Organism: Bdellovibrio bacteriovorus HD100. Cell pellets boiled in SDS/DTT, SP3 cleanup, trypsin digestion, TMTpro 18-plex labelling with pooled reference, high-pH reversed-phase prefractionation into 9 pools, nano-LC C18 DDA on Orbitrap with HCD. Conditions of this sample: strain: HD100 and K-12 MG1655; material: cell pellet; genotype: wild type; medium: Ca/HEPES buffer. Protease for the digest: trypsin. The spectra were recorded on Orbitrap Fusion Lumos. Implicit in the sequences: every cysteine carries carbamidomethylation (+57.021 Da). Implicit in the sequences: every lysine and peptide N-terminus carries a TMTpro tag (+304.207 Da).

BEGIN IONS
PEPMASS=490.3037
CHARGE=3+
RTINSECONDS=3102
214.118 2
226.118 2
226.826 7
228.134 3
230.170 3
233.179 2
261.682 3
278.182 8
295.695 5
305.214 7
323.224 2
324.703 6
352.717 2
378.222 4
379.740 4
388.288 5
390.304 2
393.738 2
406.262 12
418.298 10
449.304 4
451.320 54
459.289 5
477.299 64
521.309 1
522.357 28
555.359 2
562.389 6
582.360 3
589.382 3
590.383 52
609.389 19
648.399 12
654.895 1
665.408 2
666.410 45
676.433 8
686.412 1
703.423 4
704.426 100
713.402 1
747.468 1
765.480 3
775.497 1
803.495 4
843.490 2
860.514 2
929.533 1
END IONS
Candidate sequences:
1. TALNVGSAK | 99%
Chemical formula: C52[13C]14H115N13[15N]4O19
Calculated mass: 1467.8906 Da
Precursor mass error: -0.9 ppm
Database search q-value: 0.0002
Source protein: 3-dehydroquinate synthetase (aroB, Q6MHP3)
Taxon: Bdellovibrio bacteriovorus
Order not fixed by the main ion series: none
Assigned peaks: 214.118: internal-NV, 228.134: internal-LN, 261.682: y2++, 305.214: cleaved tag, 324.703: y4-H2O++, 406.262: b1, 449.304: a2, 451.320: y1, 459.289: b2-H2O, 477.299: b2, 522.357: y2, 562.389: a3, 590.383: b3, 609.389: y3, 648.399: y4-H2O, 666.410: y4, 676.433: a4, 686.412: b4-H2O, 704.426: b4, 747.468: y5-H2O, 765.480: y5, 775.497: a5, 803.495: b5, 843.490: b6-NH3, 860.514: b6, 929.533: b7-H2O